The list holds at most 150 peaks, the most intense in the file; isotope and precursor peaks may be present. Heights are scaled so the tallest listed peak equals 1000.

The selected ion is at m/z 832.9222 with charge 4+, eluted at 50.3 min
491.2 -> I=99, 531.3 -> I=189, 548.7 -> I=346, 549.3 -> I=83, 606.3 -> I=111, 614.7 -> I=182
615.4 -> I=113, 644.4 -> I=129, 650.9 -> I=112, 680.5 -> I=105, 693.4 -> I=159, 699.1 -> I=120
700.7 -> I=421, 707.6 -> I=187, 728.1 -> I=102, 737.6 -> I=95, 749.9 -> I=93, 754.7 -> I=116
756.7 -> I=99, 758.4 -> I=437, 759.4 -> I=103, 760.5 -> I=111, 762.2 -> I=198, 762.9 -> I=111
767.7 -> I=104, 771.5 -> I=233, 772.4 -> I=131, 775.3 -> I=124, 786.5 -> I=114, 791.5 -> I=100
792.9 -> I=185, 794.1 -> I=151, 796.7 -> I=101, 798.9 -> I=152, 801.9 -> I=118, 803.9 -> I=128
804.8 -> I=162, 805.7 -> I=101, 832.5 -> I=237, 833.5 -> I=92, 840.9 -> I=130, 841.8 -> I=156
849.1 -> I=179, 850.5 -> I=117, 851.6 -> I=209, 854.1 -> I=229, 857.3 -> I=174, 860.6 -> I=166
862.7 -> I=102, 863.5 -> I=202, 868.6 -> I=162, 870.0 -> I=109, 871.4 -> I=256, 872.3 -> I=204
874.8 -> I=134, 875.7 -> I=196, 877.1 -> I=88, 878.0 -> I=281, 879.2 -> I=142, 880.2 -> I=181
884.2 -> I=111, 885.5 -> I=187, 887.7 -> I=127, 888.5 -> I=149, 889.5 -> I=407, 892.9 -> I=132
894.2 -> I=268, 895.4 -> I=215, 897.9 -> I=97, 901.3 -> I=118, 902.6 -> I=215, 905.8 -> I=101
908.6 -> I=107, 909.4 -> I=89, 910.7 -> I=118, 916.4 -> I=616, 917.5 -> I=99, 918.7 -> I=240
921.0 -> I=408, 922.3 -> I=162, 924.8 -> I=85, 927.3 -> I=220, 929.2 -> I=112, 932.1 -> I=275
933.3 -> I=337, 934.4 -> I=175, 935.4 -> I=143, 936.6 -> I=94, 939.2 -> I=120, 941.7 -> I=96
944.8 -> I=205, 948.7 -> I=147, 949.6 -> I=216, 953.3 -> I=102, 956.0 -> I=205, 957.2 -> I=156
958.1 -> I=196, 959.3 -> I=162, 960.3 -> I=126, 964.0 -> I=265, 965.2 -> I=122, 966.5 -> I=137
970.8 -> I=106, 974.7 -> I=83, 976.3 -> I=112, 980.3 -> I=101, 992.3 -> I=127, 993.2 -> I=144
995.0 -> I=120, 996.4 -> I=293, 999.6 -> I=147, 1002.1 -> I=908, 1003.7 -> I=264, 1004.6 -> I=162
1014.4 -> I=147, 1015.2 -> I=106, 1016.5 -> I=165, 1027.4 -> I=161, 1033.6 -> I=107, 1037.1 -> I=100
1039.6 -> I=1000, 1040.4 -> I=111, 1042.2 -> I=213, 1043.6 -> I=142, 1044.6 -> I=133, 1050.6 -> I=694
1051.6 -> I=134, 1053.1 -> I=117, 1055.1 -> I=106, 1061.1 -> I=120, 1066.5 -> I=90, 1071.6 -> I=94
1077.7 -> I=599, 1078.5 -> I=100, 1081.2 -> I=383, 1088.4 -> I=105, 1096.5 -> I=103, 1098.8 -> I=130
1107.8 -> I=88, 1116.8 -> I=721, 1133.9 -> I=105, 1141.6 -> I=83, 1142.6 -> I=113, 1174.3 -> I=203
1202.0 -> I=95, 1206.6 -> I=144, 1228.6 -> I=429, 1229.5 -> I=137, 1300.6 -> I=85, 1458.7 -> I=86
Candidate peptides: no peptide assigned
Observed mass: 3327.660 Da

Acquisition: In terms of species, the sample is from Homo sapiens. Sample conditions: extract: chromatin immunoprecipitation, on-bead tryptic digest. Proteolysis was carried out with trypsin. The mass spectrometer used was LTQ Orbitrap Velos, with CID as the fragmentation method. Fragment tolerance: 0.5 m/z.